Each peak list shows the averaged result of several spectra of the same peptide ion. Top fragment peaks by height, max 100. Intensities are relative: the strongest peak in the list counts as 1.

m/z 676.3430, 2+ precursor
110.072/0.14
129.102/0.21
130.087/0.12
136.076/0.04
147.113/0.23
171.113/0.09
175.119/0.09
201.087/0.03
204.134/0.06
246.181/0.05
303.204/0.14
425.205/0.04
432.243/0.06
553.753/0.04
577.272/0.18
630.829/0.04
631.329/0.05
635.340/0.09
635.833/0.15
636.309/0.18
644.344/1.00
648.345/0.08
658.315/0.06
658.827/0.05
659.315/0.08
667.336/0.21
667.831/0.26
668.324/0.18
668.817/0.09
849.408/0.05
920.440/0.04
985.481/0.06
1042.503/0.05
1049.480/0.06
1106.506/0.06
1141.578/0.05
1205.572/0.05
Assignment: QRFQAM(ox)AAEGVK - firm
Modifications: oxidation on M6; Monoisotopic mass: 1350.6714 Da; Intensity explained: 69%; Source protein: FKBP-type 22 kDa peptidyl-prolyl cis-trans isomerase (fklB, P0A9L3); Protein's organism: Escherichia coli; Residues the ladder does not order: Q1-A5, M6-A7
Ion assignments: prec-64^2 644.34 | prec-17^2 667.83 | y1 147.11 | prec-18^2 667.34 | y1-18 129.10 | prec-17^2 iso1 668.32 | y3 303.20 | y1-17 130.09 | prec-17^2 iso2 668.82 | b9-64 985.48 | b10 1106.51 | b9 1049.48 | b11 1205.57 | b11-64 1141.58 | b10-64 1042.50 | b5 631.33 | y2 246.18 | b7 849.41 | b7^2 425.21 | b8 920.44 | b10^2 553.75

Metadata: Organism: Escherichia coli. Dissociation method: HCD.